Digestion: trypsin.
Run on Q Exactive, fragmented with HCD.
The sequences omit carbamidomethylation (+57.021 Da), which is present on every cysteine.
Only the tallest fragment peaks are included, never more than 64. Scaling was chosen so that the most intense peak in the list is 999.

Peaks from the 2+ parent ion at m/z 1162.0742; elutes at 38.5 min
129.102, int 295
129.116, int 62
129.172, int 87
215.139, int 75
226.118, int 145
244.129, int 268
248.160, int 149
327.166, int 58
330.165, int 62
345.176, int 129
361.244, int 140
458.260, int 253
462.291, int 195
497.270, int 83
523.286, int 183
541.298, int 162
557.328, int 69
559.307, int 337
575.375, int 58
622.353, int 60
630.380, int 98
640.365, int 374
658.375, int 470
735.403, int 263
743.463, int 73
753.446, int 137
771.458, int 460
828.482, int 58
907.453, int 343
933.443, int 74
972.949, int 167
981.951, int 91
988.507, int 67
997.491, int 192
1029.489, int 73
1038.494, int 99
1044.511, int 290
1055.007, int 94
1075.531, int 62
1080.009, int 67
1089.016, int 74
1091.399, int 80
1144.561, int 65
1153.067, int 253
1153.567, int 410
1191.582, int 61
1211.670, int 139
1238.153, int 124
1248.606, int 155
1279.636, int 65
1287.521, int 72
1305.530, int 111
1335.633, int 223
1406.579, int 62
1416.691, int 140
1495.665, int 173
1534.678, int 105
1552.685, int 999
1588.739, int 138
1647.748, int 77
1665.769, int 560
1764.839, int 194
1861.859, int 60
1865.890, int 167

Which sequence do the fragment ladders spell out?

The precursor appears at m/z 1162.0742 with charge 2+; its neutral mass is 2322.134 Da.

For the y series, read from the C-terminus and start from water plus a proton (19.018):
y2 248.160: +229.142 = a gap (could be K + T, in either order)
y3 361.244: +113.084 = L/I
y4 462.291: +101.047 = T
y5 575.375: +113.084 = L/I
y6 735.403: +160.028 = C(+57.02)
y8 907.453: +172.050 = a gap (could be D + G, in either order)
y9 1044.511: +137.058 = H
y10 1191.582: +147.071 = F
y11 1248.606: +57.024 = G
y12 1335.633: +87.027 = S
y13 1495.665: +160.032 = C(+57.02)
y14 1552.685: +57.020 = G
y15 1665.769: +113.084 = L/I
y16 1764.839: +99.070 = V
y17 1865.890: +101.051 = T
End of the y ladder to MH+: 457.25 = a stretch of undetermined residues

b series, reading in from the N-terminus, initial value a proton (1.007):
b2 215.139: +214.132 = a gap (could be L/I + T, in either order)
b3 330.165: +115.026 = D
b4 458.260: +128.095 = K
b5 559.307: +101.047 = T
b6 658.375: +99.068 = V
b7 771.458: +113.083 = L/I
b8 828.482: +57.024 = G
b9 988.507: +160.025 = C(+57.02)
b 1279.636: +291.129 = a gap (could be Q + Y, in either order)
b 1416.691: +137.055 = H
b 1588.739: +172.048 = a gap (could be D + G, in either order)
b 1861.859: +273.120 = a gap (could be C(+57.02) + L/I, or S + W, in either order)

Combined: [214.132 Da]DKTVLGCSGFH[172.048 Da]CLTL[229.142 Da]. These steps give only the mass of each gap. Mass does not tell L from I, so L stands for either.

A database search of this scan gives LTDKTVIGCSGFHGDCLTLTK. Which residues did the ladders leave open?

LT weighs 214.132, for the gap of 214.132.
GD weighs 172.048, for the gap of 172.048.
TK weighs 229.143, for the gap of 229.142.
The whole peptide comes to 2322.135 Da, against 2322.134 measured.

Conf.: 0.99
Matched peaks:
129.10  y_1-H2O
215.14  b_2
244.13  DK internal
248.16  y_2
327.17  TDK-H2O internal
330.17  b_3
345.18  TDK internal
361.24  y_3
458.26  b_4
462.29  y_4
541.30  b_5-H2O
559.31  b_5
575.38  y_5
630.38  a_6
640.37  b_6-H2O
658.38  b_6
735.40  y_6
743.46  a_7
753.45  b_7-H2O
771.46  b_7
828.48  b_8
907.45  y_8
933.44  y_17²⁺
972.95  b_18-H2O²⁺
981.95  b_18²⁺
988.51  b_9
997.49  y_18²⁺
1029.49  b_19-H2O²⁺
1038.49  b_19²⁺
1044.51  y_9
1055.01  y_19²⁺
1080.01  b_20-H2O²⁺
1089.02  b_20²⁺
1153.07  precursor-H2O²⁺
1153.57  precursor-NH3²⁺
1191.58  y_10
1248.61  y_11
1279.64  b_12
1335.63  y_12
1416.69  b_13
1495.67  y_13
1534.68  y_14-H2O
1552.69  y_14
1588.74  b_15
1647.75  y_15-H2O
1665.77  y_15
1764.84  y_16
1861.86  b_17
1865.89  y_17